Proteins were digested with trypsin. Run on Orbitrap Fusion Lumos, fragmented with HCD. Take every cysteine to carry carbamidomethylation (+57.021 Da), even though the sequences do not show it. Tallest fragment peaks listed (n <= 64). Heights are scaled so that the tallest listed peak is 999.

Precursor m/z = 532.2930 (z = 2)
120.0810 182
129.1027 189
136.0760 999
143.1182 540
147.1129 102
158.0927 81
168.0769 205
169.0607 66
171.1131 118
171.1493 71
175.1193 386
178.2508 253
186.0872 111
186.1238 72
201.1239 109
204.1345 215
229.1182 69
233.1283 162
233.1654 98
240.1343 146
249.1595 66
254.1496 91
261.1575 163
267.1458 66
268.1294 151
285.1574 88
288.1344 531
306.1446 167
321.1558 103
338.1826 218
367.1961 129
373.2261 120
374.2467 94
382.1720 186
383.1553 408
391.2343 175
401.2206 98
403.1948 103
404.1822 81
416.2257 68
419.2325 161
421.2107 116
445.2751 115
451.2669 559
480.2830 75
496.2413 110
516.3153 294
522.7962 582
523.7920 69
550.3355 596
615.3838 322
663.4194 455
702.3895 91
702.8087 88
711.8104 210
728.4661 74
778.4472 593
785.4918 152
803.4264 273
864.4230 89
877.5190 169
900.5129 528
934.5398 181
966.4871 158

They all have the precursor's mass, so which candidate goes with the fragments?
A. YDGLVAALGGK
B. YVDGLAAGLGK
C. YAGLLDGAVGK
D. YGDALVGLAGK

YDGLVAALGGK, labeled A. Matched b and y ions stand at 11 for A, 7 for B, 4 for C and 5 for D.

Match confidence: 99%
Peak annotations: y1-H2O 129.1027; Y immonium 136.0760; y1 147.1129; y2-H2O 186.1238; y2 204.1345; y3 261.1575; y4 374.2467; y5 445.2751; y6 516.3153; y7 615.3838; y8 728.4661; y9 785.4918; b8 803.4264; y10 900.5129